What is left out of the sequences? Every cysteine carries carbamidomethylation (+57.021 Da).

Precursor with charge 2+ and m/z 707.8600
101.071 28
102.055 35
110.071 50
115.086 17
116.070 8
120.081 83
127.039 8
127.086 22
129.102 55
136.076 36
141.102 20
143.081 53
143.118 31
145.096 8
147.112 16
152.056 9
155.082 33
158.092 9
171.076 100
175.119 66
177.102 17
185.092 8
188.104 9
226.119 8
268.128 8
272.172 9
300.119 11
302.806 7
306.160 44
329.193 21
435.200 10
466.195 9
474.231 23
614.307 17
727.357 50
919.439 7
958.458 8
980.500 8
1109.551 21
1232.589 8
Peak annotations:
y1: 175.119
y2: 306.160
y3: 435.200
y7: 919.439
y10: 1232.589
b8: 980.500
b9: 1109.551
y1-17: 158.092
Imm-Q: 101.071
Imm-E: 102.055
Peptide call: (+26.02)-RALEQQVEEMR, 80%
Observed mass: 1413.705 Da

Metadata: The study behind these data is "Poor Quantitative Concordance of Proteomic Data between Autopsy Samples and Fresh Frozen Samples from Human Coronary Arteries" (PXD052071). Biological source: Homo sapiens. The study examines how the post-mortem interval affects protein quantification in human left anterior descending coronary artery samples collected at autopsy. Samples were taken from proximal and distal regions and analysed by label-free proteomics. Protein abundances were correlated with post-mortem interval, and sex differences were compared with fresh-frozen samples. Experimental condition: material: left anterior descending coronary artery, proximal segment. The protein sample was treated with trypsin for digestion. How were the spectra acquired? On Q Exactive HF, using HCD.